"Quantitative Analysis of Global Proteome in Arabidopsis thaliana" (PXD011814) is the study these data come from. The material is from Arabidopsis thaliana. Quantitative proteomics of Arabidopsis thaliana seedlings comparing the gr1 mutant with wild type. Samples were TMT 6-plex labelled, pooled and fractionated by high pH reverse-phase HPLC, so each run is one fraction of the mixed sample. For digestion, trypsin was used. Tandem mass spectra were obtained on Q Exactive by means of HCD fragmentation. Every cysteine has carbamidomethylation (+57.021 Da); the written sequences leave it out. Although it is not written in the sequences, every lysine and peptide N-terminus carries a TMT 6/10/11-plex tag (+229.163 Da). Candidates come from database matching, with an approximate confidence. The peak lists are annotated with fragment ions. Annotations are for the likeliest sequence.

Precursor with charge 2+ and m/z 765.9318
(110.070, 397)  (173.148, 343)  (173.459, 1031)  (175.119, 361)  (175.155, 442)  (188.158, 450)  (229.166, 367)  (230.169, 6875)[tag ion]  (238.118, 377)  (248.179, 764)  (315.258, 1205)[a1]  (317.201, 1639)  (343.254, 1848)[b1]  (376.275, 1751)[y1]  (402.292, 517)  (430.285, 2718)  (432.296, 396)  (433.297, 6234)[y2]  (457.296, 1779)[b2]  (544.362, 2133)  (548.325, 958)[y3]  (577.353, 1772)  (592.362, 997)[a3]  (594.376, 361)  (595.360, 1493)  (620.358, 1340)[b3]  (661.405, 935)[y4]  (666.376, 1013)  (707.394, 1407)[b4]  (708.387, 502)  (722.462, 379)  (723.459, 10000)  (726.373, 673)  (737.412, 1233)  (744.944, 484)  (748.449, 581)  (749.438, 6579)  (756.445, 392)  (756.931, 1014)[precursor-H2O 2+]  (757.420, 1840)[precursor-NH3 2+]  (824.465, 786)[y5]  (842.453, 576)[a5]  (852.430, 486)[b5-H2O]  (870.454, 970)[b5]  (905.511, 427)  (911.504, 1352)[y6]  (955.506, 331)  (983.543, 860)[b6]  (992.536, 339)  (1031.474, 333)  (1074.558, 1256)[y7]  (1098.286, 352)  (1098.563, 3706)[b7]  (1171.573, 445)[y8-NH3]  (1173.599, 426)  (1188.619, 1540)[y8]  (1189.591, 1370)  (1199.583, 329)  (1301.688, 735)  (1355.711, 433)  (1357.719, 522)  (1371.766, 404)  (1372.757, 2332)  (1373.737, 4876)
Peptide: LNYSYLN(deam)GK
Match probability: 0.99
Monoisotopic mass: 1529.8495 Da
Mass error: -0.3 ppm
Bond coverage: 8 of 8
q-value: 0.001